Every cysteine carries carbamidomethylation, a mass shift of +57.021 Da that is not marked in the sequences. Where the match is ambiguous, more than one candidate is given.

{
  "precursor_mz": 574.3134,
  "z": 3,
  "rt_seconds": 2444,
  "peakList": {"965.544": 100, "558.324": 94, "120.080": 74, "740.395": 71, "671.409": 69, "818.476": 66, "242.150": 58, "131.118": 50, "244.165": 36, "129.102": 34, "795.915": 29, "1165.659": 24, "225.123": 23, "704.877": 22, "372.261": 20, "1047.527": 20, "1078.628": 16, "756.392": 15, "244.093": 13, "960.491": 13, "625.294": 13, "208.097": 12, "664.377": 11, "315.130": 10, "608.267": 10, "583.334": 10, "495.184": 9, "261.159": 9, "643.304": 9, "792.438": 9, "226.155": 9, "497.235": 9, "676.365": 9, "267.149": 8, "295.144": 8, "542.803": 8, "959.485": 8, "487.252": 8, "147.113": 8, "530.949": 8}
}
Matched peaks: 147.113 = y1 +K, 244.165 = y2 +P, 372.261 = y3 +K, 558.324 = y5 +GE, 671.409 = y6 +L, 818.476 = y7 +F, 965.544 = y8 +F, 1078.628 = y9 +I, 1165.659 = y10 +S, 583.334 = y10 2+, 676.365 = y12 2+ +GE, 704.877 = y13 2+ +G, 740.395 = y14 2+ +A, 242.150 = b2 +LQ, 643.304 = b7, 756.392 = b8 +I, 129.102 = y1-H2O, 226.155 = y2-H2O, 795.915 = y15-NH3 2+, 225.123 = b2-NH3, 625.294 = b7-H2O, 244.093 = internal-GGE, 261.159 = internal-IF, 267.149 = internal-FF-CO, 295.144 = internal-FF, 315.130 = internal-AGGE, 120.080 = imm F
Best match: LQAGGESIFFLGEKPK (99%)
Modified residues: none
Monoisotopic mass: 1719.9196 Da
Backbone bonds with an ion: 12 of 15
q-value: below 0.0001
Order taken from the database: L1-Q2, G5-E6, G12-E13

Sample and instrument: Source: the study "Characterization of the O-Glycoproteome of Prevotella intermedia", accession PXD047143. Organism of origin: Prevotella intermedia ATCC 25611 = DSM 20706. The peptides come from proteins digested with trypsin. Mass spectrometer used: Orbitrap Fusion Lumos.